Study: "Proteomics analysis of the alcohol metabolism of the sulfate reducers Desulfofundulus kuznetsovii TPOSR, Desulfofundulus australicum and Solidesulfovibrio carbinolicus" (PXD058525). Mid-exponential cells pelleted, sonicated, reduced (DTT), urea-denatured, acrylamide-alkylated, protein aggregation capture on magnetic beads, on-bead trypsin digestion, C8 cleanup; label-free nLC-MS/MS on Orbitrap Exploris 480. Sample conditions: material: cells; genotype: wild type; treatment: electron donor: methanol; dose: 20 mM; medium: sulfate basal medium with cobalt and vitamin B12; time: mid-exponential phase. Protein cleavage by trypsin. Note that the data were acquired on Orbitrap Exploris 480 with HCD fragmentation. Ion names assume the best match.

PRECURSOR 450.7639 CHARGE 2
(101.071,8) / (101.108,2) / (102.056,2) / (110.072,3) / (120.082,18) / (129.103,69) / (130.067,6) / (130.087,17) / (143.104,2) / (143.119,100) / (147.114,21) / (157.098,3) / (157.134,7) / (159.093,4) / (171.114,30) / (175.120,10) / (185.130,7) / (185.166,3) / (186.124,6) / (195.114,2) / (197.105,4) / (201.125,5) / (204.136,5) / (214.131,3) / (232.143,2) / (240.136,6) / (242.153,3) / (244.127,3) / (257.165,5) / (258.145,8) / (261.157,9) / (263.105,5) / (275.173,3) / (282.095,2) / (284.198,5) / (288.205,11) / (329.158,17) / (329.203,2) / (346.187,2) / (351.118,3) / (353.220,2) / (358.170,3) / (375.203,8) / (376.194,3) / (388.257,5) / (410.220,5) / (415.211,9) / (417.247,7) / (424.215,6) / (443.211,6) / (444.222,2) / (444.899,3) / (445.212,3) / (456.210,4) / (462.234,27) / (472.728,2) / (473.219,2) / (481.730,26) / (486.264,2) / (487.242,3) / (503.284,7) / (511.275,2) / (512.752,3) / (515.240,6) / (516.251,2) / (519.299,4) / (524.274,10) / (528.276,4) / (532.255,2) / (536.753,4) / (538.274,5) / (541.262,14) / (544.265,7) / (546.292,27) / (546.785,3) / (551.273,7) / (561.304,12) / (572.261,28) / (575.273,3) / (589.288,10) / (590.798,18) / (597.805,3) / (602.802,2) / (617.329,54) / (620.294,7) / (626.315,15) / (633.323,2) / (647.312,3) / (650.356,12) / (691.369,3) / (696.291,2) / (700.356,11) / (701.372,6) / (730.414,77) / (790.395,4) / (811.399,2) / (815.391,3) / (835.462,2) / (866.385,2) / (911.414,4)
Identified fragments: 175.120 y1, 288.205 y2, 417.247 y3, 546.292 y4, 617.329 y5, 730.414 y6, 171.114 b2, 284.198 b3, 528.276 y4-H2O, 143.119 a2, 102.056 imm(E)
Best hit: AVLAEEIR
Probability correct: 0.99
Alternatives: none close
Mods: none
Theoretical neutral mass: 899.5076 Da
Mass error: +6.2 ppm
Source protein: 1-deoxy-D-xylulose-5-phosphate synthase (dxs, A0A4V0YQT4)
Protein positions: 30-37
Order not shown by the fragments: A1-V2
Further peaks fit a co-eluting peptide: GRDWGKFDIQK [z=3] - 147.114 y1, 214.131 b2, 275.173 y2, 329.158 b3, 388.257 y3, 503.284 y4, 515.240 b4, 572.261 b5, 650.356 y5, 700.356 b6